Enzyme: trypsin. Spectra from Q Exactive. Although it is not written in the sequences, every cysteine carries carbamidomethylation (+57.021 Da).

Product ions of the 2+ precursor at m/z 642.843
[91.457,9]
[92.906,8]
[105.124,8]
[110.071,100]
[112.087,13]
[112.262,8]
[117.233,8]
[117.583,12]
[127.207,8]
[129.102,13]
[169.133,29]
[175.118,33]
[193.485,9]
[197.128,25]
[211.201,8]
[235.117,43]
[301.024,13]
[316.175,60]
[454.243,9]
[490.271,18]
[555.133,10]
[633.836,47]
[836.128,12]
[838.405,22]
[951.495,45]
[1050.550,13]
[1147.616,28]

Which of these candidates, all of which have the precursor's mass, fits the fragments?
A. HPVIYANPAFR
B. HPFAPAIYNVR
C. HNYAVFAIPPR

A (HPVIYANPAFR).

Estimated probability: 99%
Matched peaks:
- 110.071: imm(H)
- 112.087: imm(R-NH3)
- 169.133: PV-CO internal
- 175.118: y1
- 197.128: PV internal
- 235.117: b2
- 316.175: b3-H2O
- 490.271: y4
- 633.836: p-H2O^2
- 838.405: y7
- 951.495: y8
- 1050.550: y9
- 1147.616: y10